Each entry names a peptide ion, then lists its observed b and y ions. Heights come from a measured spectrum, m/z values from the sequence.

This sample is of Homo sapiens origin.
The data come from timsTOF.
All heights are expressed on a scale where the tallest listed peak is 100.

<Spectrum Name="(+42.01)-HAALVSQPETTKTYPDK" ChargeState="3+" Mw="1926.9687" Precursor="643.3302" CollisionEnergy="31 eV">
<mz_array>488.25 426.73 751.40 654.33 749.39 953.49 623.30 852.45 975.49</mz_array>
<intensity_array>100 84 73 67 56 52 49 43 40</intensity_array>
<ann>"b9^2+" "y7^2+" "y6" "y11^2+" "b7" "y8" "y5" "y7" "b9"</ann>
</Spectrum>

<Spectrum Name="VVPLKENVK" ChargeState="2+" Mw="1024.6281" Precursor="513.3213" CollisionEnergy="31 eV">
<mz_array>827.50 730.45 296.20 617.36 489.27 666.42</mz_array>
<intensity_array>100 61 39 35 34 27</intensity_array>
<ann>"y7" "y6" "b3" "y5" "y4" "b6"</ann>
</Spectrum>

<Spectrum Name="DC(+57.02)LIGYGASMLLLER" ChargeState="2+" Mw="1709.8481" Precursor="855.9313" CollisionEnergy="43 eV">
<mz_array>861.49 932.52 389.15 774.45 276.06 779.34 304.16 559.25 417.25 530.33 1209.63 1152.61 1435.80 643.41 722.32 502.23 989.54 1322.71</mz_array>
<intensity_array>100 90 80 60 58 58 55 48 45 43 37 36 35 33 27 22 11 7</intensity_array>
<ann>"y7" "y8" "b3" "y6" "b2" "b7" "y2" "b5" "y3" "y4" "y11" "y10" "y13" "y5" "b6" "b4" "y9" "y12"</ann>
</Spectrum>

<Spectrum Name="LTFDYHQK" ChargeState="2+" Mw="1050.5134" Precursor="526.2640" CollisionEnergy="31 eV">
<mz_array>837.39 690.32 215.14 412.23 938.44 575.29 275.17 477.23</mz_array>
<intensity_array>100 56 50 49 46 44 39 38</intensity_array>
<ann>"y6" "y5" "b2" "y3" "y7" "y4" "y2" "b4"</ann>
</Spectrum>

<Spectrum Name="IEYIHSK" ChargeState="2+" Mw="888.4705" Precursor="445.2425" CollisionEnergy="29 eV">
<mz_array>371.20 484.29 647.35 776.39 243.13</mz_array>
<intensity_array>100 57 45 44 40</intensity_array>
<ann>"y3" "y4" "y5" "y6" "b2"</ann>
</Spectrum>

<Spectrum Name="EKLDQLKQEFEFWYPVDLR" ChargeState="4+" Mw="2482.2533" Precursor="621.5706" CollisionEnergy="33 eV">
<mz_array>599.35 768.39 1112.59 502.30 258.14 762.41 948.49</mz_array>
<intensity_array>100 36 29 23 21 11 11</intensity_array>
<ann>"y5" "b12^2+" "b9" "y4" "b2" "y6" "y7"</ann>
</Spectrum>

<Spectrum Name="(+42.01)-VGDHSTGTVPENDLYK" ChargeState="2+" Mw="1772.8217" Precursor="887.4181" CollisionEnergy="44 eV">
<mz_array>1351.58 781.37 423.26 310.18 878.43 314.13</mz_array>
<intensity_array>100 64 44 37 31 16</intensity_array>
<ann>"b13" "y6" "y3" "y2" "y7" "b3"</ann>
</Spectrum>